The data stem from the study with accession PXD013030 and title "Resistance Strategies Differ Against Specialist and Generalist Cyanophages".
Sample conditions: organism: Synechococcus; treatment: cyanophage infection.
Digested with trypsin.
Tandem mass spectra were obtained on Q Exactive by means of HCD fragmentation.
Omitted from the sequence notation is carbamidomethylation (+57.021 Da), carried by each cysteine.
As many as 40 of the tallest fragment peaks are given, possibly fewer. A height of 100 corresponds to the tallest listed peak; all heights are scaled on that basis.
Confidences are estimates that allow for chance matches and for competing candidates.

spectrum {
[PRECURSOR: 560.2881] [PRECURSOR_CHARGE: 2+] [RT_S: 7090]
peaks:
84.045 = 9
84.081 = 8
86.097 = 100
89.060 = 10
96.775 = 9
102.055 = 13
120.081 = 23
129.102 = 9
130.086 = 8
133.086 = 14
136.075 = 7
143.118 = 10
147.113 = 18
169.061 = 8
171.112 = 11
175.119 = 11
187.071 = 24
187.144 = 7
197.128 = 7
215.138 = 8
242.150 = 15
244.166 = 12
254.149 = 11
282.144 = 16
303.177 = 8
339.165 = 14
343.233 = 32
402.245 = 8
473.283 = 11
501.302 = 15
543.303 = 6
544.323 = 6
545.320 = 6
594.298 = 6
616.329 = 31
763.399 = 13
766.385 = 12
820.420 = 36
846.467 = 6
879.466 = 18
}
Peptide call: EGLGFDGTPVK
Match confidence: 0.99
PTMs: none
Calculated mass: 1118.5608 Da
Error: +0.8 ppm
Share of listed intensity explained: 71%
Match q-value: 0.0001
Assigned peaks:
| m/z | ion |
|---|---|
| 84.05 | imm(E-H2O) |
| 84.08 | imm(K-NH3) |
| 86.10 | imm(L/I) |
| 102.06 | a(1) |
| 120.08 | imm(F) |
| 129.10 | y(1)-H2O |
| 130.09 | y(1)-NH3 |
| 143.12 | GL-CO internal |
| 147.11 | y(1) |
| 169.06 | b(2)-H2O |
| 171.11 | GL internal |
| 187.07 | b(2) |
| 197.13 | PV internal |
| 242.15 | y(5)-H2O++ |
| 282.14 | b(3)-H2O |
| 339.17 | b(4)-H2O |
| 343.23 | y(3) |
| 501.30 | y(5) |
| 616.33 | y(6) |
| 763.40 | y(7) |
| 820.42 | y(8) |
Likely interfering peptide: DTTTIVAEGNEAAVGAR, 3+, precursor 558.95. Ions: y(1) 175.12, y(3) 303.18, y(4) 402.25, y(5) 473.28, y(6) 544.32